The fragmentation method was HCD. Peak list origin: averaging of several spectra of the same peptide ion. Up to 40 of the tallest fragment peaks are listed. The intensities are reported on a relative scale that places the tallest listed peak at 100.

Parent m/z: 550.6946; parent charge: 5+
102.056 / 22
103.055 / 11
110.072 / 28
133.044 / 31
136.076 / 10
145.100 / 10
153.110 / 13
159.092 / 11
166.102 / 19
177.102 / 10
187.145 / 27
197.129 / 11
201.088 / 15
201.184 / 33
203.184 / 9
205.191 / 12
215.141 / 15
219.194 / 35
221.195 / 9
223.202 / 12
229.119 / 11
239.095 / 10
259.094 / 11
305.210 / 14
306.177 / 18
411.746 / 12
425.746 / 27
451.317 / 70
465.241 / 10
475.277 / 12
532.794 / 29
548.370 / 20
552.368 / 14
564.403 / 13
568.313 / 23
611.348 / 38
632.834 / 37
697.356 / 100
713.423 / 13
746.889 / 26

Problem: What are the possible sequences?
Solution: {"(itraq8)-THGLHVDAEEVLTLDGFC(cam)K(itraq8)": 0.99}

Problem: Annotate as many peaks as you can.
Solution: b(10)^2+ at 697.356 | y(1) at 451.317 | y(2) at 611.348 | b(9)^2+ at 632.834 | imm C(cam) at 133.044 | b(7)^2+ at 532.794 | imm H at 110.072 | b(5)^2+ at 425.746 | int(LT-CO) at 187.145 | b(11)^2+ at 746.889 | b(8)^2+ at 568.313 | imm E at 102.056 | y(2)^2+ at 306.177 | int(LT) at 215.141 | int(AE) at 201.088 | cleaved tag at 305.210 | b(4) at 713.423 | b(6)^2+ at 475.277 | int(EV) at 229.119 | int(EE) at 259.094 | int(LT-H2O) at 197.129 | b(10)^3+ at 465.241

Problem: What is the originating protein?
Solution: Exoribonuclease 2 (rnb, P30850), residues 433 to 451.

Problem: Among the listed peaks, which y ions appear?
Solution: y1 and y2.